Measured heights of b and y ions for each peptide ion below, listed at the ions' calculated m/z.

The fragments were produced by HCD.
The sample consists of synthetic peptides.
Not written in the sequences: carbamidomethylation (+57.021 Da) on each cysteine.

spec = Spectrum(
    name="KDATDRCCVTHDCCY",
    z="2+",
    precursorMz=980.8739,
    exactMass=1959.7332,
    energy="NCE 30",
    x=[342.112, 502.142, 531.241, 617.169, 672.793, 687.342, 715.757, 730.306, 754.228, 810.322, 823.794, 855.276, 859.313, 890.337, 916.826, 954.344, 1007.403, 1106.472, 1207.519, 1344.578, 1430.507, 1459.605],
    intensity=[25, 39, 23, 12, 35, 6, 8, 72, 57, 48, 7, 41, 100, 50, 27, 8, 6, 35, 21, 13, 7, 12],
    annotation=["y2", "y3", "b5", "y4", "b11^2+", "b6", "y10^2+", "b12^2+", "y5", "b13^2+", "y12^2+", "y6", "y13^2+", "b14^2+", "y14^2+", "y7", "b8", "b9", "b10", "b11", "y10", "b12"]
)

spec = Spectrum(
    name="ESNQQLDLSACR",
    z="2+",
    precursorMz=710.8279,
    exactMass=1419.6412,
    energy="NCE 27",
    x=[175.119, 217.082, 331.125, 335.150, 406.187, 459.183, 493.219, 545.769, 587.242, 602.791, 606.303, 646.307, 700.326, 721.330, 815.353, 834.414, 928.437, 962.472, 1090.531, 1204.574],
    intensity=[8, 3, 5, 16, 27, 11, 65, 3, 9, 7, 43, 2, 5, 100, 3, 84, 3, 53, 11, 3],
    annotation=["y1", "b2", "b3", "y2", "y3", "b4", "y4", "y9^2+", "b5", "y10^2+", "y5", "y11^2+", "b6", "y6", "b7", "y7", "b8", "y8", "y9", "y10"]
)

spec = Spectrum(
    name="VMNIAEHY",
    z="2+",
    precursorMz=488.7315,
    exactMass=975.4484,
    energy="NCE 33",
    x=[182.081, 231.116, 319.140, 345.159, 448.183, 458.243, 519.220, 632.304, 746.347, 877.387],
    intensity=[20, 28, 100, 19, 21, 3, 50, 23, 70, 30],
    annotation=["y1", "b2", "y2", "b3", "y3", "b4", "y4", "y5", "y6", "y7"]
)

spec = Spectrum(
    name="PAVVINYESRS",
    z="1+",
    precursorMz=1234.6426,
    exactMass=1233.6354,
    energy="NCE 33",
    x=[169.097, 262.151, 268.166, 349.183, 367.234, 478.226, 480.318, 594.361, 641.289, 755.332, 757.424, 868.416, 886.467, 1129.600],
    intensity=[32, 16, 100, 57, 94, 7, 34, 18, 11, 9, 10, 8, 9, 27],
    annotation=["b2", "y2", "b3", "y3", "b4", "y4", "b5", "b6", "y5", "y6", "b7", "y7", "b8", "b10"]
)

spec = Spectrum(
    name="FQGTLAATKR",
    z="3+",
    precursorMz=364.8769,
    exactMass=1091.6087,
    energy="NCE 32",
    x=[175.119, 202.634, 238.153, 273.672, 276.134, 303.214, 330.214, 333.156, 380.737, 404.262, 409.248, 434.203, 475.299, 546.336, 659.420, 760.468, 817.489],
    intensity=[33, 2, 6, 11, 8, 8, 9, 2, 2, 30, 2, 2, 70, 100, 29, 5, 5],
    annotation=["y1", "y3^2+", "y4^2+", "y5^2+", "b2", "y2", "y6^2+", "b3", "y7^2+", "y3", "y8^2+", "b4", "y4", "y5", "y6", "y7", "y8"]
)

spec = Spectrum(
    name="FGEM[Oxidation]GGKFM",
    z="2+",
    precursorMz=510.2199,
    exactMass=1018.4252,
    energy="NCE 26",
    x=[150.058, 205.097, 297.127, 334.140, 343.654, 362.160, 408.175, 425.222, 435.694, 436.686, 481.175, 482.243, 538.197, 539.265, 595.218, 686.300, 723.313, 815.343, 870.381, 872.364],
    intensity=[76, 53, 65, 51, 17, 5, 40, 11, 44, 25, 40, 14, 7, 92, 12, 72, 70, 32, 54, 100],
    annotation=["y1", "b2", "y2", "b3", "y6^2+", "b7^2+", "y7^2+", "y3", "b8^2+", "y8^2+", "b4", "y4", "b5", "y5", "b6", "y6", "b7", "y7", "b8", "y8"]
)

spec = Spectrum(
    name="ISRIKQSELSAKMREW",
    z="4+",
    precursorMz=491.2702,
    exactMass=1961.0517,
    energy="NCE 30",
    x=[201.123, 205.097, 299.705, 357.224, 363.735, 375.192, 407.251, 410.710, 454.226, 470.309, 471.772, 490.241, 510.768, 528.314, 571.830, 575.290, 586.661, 587.986, 598.404, 607.349, 616.996, 618.806, 621.281, 682.835, 749.376, 820.413, 907.445, 1020.530],
    intensity=[2, 4, 4, 5, 12, 7, 2, 4, 11, 4, 7, 7, 14, 4, 2, 5, 4, 7, 14, 4, 100, 25, 26, 5, 7, 4, 5, 2],
    annotation=["b2", "y1", "b5^2+", "b3", "b6^2+", "y5^2+", "b7^2+", "y6^2+", "y7^2+", "b4", "b8^2+", "y3", "y8^2+", "b9^2+", "b10^2+", "y9^2+", "b15^3+", "y14^3+", "b5", "b11^2+", "y15^3+", "y10^2+", "y4", "y11^2+", "y5", "y6", "y7", "y8"]
)

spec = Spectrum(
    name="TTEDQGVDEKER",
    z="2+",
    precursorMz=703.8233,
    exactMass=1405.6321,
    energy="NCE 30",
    x=[175.119, 203.103, 304.162, 332.145, 432.257, 447.172, 480.741, 538.254, 561.299, 575.231, 602.776, 632.252, 653.299, 676.326, 731.321, 775.394, 832.416, 846.348, 960.474, 1075.501, 1204.544, 1232.528],
    intensity=[63, 39, 41, 2, 15, 27, 20, 29, 37, 7, 63, 5, 39, 49, 2, 20, 100, 7, 37, 49, 44, 7],
    annotation=["y1", "b2", "y2", "b3", "y3", "b4", "y8^2+", "y9^2+", "y4", "b5", "y10^2+", "b6", "y11^2+", "y5", "b7", "y6", "y7", "b8", "y8", "y9", "y10", "b11"]
)